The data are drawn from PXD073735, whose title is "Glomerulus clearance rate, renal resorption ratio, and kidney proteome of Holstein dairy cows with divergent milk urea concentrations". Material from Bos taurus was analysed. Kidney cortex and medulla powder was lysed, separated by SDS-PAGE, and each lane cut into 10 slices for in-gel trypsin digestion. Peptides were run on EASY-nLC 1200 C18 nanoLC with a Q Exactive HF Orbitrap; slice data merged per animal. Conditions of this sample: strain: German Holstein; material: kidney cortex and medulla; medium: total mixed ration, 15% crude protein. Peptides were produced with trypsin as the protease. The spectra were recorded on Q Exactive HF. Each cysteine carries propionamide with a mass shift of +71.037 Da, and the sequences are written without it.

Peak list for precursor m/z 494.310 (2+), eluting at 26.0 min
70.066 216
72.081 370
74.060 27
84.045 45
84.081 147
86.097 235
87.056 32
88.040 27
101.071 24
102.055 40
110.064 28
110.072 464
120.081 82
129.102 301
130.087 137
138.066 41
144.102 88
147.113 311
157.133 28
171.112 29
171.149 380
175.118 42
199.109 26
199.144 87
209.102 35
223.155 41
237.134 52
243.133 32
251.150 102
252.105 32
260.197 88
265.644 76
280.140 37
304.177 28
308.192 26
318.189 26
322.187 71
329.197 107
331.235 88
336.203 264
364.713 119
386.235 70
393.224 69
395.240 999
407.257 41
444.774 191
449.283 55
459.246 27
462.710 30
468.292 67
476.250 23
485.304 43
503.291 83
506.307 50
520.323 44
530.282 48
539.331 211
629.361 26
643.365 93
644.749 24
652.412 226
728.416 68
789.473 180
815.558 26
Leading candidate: VVHLAHALK (0.99)
Modifications: none; Molecular formula: C46H78N14O10; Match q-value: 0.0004; Observed mass: 986.605 Da; Specificity: one end was not made by the enzyme
What each peak is: 147.11 -> y1 | 260.20 -> y2 | 331.24 -> y3 | 468.29 -> y4 | 539.33 -> y5 | 652.41 -> y6 | 789.47 -> y7 | 395.24 -> y7 2+ | 444.77 -> y8 2+ | 199.14 -> b2 | 336.20 -> b3 | 449.28 -> b4 | 520.32 -> b5 | 329.20 -> b6 2+ | 728.42 -> b7 | 364.71 -> b7 2+ | 129.10 -> y1-H2O | 130.09 -> y1-NH3 | 318.19 -> b3-H2O | 171.15 -> a2 | 485.30 -> p-H2O 2+ | 209.10 -> int(AH) | 223.16 -> int(HL-CO) | 237.13 -> int(VH) | 251.15 -> int(HL) | 280.14 -> int(AHA) | 322.19 -> int(HLA) | 393.22 -> int(LAHA) | 459.25 -> int(HLAH) | 72.08 -> immonium V | 84.08 -> immonium K-NH3 | 86.10 -> immonium L/I | 110.07 -> immonium H